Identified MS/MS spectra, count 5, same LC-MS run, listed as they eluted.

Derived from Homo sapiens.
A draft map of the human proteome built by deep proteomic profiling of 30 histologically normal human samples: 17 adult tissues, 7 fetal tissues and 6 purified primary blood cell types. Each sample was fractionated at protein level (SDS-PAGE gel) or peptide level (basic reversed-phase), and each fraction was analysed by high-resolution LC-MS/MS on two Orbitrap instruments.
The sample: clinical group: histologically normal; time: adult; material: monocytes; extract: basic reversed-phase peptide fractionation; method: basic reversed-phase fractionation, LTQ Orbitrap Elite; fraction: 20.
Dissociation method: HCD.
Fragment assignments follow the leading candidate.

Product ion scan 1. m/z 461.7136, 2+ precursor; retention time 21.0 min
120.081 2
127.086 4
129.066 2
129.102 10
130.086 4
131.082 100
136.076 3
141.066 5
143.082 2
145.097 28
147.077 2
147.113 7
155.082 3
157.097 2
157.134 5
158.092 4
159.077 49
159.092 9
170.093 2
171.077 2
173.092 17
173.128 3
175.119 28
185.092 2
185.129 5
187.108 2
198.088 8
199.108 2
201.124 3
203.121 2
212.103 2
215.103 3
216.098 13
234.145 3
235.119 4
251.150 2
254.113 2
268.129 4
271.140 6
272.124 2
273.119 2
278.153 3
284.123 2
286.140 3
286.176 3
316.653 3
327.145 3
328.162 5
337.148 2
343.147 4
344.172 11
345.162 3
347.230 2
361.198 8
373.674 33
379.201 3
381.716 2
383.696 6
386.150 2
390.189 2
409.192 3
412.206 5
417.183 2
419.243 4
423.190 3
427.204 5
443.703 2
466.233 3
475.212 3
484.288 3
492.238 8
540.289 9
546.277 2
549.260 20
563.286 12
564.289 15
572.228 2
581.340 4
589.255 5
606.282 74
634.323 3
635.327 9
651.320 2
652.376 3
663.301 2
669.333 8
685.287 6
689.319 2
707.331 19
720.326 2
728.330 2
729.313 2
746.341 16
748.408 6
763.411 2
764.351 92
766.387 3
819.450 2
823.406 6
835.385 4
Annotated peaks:
ion	m/z
y(1)	175.119
y(2)	361.198
y(3)	492.238
y(4)	549.260
y(5)	606.282
y(6)	707.331
y(7)	764.351
y(8)	835.385
b(2)	159.077
b(3)	216.098
y(1)-NH3	158.092
y(2)-NH3	344.172
y(3)-NH3	475.212
y(5)-NH3	589.255
y(6)-H2O	689.319
y(6)-H2O++	345.162
y(7)-H2O	746.341
y(7)-H2O++	373.674
y(8)-H2O++	409.192
b(2)-H2O	141.066
b(3)-H2O	198.088
a(2)	131.082
internal-AG	129.066
internal-GTGG	273.119
imm(W)	159.092
ID: SAGTGGMWR, very high
Mass error: -0.0 ppm | Species: Homo sapiens

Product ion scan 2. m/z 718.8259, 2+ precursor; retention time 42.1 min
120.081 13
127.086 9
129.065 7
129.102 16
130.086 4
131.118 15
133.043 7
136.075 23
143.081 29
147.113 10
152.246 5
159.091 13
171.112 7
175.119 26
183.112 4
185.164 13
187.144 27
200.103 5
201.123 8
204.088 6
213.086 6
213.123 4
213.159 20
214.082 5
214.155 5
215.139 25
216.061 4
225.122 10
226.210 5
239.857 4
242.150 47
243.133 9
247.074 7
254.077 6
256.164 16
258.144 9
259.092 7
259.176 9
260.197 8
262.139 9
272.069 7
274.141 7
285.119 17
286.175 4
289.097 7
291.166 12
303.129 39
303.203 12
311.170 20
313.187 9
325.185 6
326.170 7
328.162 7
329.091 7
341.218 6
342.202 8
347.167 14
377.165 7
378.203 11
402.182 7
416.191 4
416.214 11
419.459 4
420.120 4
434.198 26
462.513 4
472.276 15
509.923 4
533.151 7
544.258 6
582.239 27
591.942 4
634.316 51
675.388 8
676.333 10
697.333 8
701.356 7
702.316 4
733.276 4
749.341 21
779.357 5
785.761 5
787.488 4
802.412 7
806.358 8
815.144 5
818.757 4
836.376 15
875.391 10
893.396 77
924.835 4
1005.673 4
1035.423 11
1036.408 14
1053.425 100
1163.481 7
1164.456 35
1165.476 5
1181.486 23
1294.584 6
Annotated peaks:
ion	m/z
y(1)	175.119
y(3)	347.167
y(4)	434.198
y(6)	634.316
y(7)	749.341
y(8)	836.376
y(9)	893.396
y(10)	1053.425
y(11)	1181.486
b(1)	143.081
b(2)	256.164
b(4)	544.258
y(4)-H2O	416.191
y(9)-H2O	875.391
y(10)-H2O	1035.423
y(10)-NH3	1036.408
y(11)-H2O	1163.481
y(11)-NH3	1164.456
y(11)-H2O++	582.239
internal-SL-H2O	183.112
internal-SL	201.123
internal-LQ-CO	214.155
internal-LQ	242.150
internal-LSG	258.144
internal-QC(+57.02)	289.097
internal-LQC(+57.02)	402.182
internal-C(+57.02)GSD	420.120
imm(C(cam))	133.043
ID: (+43.01)-VLQC(+57.02)GSDSLSGDR, very high
Mass error: +0.8 ppm | Species: Homo sapiens

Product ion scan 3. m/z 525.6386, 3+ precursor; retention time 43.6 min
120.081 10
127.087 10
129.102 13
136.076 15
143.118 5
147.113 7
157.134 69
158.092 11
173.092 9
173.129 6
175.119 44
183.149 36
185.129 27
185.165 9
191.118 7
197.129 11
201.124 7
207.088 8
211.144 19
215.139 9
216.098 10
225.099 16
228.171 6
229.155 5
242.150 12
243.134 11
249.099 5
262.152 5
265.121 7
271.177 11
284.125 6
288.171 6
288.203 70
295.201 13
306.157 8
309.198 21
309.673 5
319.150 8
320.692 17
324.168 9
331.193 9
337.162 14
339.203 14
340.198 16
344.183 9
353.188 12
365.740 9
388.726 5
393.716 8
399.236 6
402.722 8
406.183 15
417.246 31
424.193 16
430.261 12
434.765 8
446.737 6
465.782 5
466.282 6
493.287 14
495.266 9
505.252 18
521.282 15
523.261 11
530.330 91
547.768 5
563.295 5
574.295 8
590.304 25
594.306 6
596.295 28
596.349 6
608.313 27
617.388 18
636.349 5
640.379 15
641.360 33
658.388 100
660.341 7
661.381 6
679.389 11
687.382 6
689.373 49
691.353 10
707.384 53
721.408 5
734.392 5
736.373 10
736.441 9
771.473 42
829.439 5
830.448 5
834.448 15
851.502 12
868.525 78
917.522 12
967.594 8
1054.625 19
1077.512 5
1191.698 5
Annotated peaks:
ion	m/z
y(1)	175.119
y(2)	288.203
y(3)	417.246
y(4)	530.330
y(5)	658.388
y(6)	771.473
y(7)	868.525
y(7)++	434.765
y(8)	967.594
y(9)	1054.625
y(10)++	596.349
b(2)	185.129
b(5)	521.282
b(6)	608.313
b(7)	707.384
b(8)++	402.722
b(9)	917.522
y(1)-NH3	158.092
y(2)-NH3	271.177
y(3)-H2O	399.236
y(5)-H2O	640.379
y(5)-NH3	641.360
y(5)-H2O++	320.692
y(7)-NH3	851.502
y(12)-NH3++	687.382
b(6)-H2O	590.304
b(7)-H2O	689.373
b(8)-H2O++	393.716
a(2)	157.134
a(3)	228.171
a(5)	493.287
a(7)	679.389
internal-PL-CO	183.149
internal-VP	197.129
internal-HS-H2O	207.088
internal-PL	211.144
internal-LE-CO	215.139
internal-HS	225.099
internal-LQ	242.150
internal-LE	243.134
internal-HSV-H2O	306.157
internal-HSV	324.168
internal-AQH	337.162
internal-PLQ	339.203
internal-AQHS	424.193
ID: ALAQHSVPLQLELR, very high
Mass error: -0.0 ppm | Species: Homo sapiens

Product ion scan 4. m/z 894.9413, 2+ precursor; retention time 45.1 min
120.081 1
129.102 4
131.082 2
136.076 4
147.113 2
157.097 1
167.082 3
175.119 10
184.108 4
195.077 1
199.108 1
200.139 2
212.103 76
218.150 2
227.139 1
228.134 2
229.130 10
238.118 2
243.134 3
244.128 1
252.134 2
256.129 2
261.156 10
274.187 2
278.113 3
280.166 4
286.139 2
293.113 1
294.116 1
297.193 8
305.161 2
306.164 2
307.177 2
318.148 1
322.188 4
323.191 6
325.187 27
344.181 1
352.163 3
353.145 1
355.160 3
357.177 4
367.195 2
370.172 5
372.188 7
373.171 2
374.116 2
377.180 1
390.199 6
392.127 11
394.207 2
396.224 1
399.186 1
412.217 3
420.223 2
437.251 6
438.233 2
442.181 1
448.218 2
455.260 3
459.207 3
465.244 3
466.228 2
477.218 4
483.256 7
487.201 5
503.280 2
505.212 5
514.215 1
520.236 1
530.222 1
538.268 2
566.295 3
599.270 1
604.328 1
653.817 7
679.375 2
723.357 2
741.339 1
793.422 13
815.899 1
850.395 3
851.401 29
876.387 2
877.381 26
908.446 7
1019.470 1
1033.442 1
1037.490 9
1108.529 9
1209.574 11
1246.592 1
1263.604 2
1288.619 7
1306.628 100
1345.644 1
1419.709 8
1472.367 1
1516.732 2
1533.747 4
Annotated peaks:
ion	m/z
y(1)	175.119
y(2)	274.187
y(3)	437.251
y(4)	566.295
y(5)	679.375
y(6)	793.422
y(7)	908.446
y(8)	1037.490
y(9)	1108.529
y(10)	1209.574
y(11)	1306.628
y(11)++	653.817
y(12)	1419.709
y(13)	1533.747
b(3)	256.129
b(4)	370.172
b(5)	483.256
y(3)-NH3	420.223
y(8)-H2O	1019.470
y(11)-H2O	1288.619
y(13)-NH3	1516.732
b(3)-H2O	238.118
b(4)-H2O	352.163
b(4)-NH3	353.145
b(5)-H2O	465.244
b(5)-NH3	466.228
a(2)	131.082
a(3)	228.134
a(5)	455.260
internal-PN-CO	184.108
internal-PT	199.108
internal-PN	212.103
internal-LE	243.134
internal-EY	293.113
internal-PNL	325.187
internal-NLE	357.177
internal-APNL	396.224
internal-PTAE	399.186
internal-PTAED	514.215
imm(Y)	136.076
ID: SAPNLPTAEDNLEYVR, very high
Mass error: -0.5 ppm | Species: Homo sapiens

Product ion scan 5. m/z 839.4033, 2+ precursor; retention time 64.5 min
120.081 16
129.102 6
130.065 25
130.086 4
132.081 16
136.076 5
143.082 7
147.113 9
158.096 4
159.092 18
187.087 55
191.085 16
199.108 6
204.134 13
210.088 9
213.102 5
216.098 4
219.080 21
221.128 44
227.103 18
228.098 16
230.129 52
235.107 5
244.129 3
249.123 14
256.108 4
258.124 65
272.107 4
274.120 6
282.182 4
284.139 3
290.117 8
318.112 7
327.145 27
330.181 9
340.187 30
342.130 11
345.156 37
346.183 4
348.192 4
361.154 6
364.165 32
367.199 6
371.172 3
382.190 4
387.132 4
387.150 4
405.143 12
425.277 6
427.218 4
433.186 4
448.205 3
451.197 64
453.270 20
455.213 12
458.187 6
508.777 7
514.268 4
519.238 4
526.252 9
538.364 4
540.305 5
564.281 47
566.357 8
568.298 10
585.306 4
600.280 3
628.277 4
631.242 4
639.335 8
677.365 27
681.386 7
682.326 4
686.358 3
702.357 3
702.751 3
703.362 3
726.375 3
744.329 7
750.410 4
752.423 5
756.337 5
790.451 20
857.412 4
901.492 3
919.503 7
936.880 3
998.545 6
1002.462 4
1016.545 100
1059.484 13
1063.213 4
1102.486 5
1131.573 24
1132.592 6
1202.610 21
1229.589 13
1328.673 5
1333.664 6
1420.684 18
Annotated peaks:
ion	m/z
y(1)	147.113
y(2)	204.134
y(3)	364.165
y(4)	451.197
y(5)	564.281
y(6)	677.365
y(7)	790.451
y(9)	1016.545
y(9)++	508.777
y(10)	1131.573
y(11)	1202.610
y(13)	1420.684
b(2)	258.124
b(3)	345.156
y(1)-H2O	129.102
y(1)-NH3	130.086
y(4)-H2O	433.186
b(3)-H2O	327.145
b(4)-H2O	458.187
a(2)	230.129
internal-SM-CO	191.085
internal-PE-CO	199.108
internal-SM	219.080
internal-PE	227.103
internal-WS-H2O	256.108
internal-SMA-H2O	272.107
internal-WS	274.120
internal-SMA	290.117
internal-MAD	318.112
internal-PEL	340.187
internal-DPE	342.130
internal-LSC(+57.02)	361.154
internal-SMAD	405.143
internal-PELL	453.270
internal-DPEL	455.213
internal-PELLL	566.357
imm(W)	159.092
ID: AWSMADPELLLSC(+57.02)GK, very high
Mass error: +1.1 ppm | Species: Homo sapiens